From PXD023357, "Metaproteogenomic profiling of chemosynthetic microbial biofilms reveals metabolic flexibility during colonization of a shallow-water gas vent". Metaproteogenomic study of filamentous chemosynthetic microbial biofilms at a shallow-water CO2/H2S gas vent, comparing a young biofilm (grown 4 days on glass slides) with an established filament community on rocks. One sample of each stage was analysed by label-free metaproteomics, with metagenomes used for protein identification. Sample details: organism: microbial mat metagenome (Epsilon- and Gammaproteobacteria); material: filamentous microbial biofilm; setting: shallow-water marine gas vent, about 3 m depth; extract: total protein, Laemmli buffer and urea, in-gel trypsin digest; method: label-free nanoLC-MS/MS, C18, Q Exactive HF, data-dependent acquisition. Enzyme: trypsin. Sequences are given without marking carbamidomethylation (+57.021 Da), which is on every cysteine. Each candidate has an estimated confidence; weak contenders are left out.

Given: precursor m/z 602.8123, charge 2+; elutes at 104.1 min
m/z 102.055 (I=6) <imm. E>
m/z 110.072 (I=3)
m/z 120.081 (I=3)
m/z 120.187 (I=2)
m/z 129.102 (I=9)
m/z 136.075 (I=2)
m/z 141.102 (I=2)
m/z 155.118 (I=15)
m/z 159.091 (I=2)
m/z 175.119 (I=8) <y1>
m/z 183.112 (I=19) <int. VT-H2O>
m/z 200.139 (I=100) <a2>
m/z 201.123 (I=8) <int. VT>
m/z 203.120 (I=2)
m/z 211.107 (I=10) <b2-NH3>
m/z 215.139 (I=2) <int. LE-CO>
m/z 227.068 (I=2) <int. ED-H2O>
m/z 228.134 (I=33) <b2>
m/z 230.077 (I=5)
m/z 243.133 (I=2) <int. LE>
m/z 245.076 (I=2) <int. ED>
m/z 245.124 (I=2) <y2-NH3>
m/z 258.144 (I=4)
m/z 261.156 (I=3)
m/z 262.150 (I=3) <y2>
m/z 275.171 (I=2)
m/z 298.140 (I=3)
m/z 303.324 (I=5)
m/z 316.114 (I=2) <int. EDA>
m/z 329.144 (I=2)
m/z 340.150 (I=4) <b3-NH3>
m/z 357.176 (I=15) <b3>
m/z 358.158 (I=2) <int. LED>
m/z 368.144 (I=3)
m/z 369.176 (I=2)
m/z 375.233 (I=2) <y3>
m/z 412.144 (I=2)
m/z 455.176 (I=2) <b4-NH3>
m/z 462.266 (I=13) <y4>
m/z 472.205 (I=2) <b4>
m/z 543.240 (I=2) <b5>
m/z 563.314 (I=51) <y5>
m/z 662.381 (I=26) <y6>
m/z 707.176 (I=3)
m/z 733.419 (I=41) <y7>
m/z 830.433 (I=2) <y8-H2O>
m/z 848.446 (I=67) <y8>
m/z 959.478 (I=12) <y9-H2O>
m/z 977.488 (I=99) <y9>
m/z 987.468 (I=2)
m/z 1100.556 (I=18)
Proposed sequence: NLEDAVTSLSR
Probability: 0.99
Modified residues: none; Molecular formula: C49H85N15O20; Calculated monoisotopic mass: 1203.6095 Da; Mass error: +0.4 ppm; Explained intensity: 85%; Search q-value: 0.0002; Measured neutral mass: 1203.610 Da; Order not fixed by the main ion series: N1-L2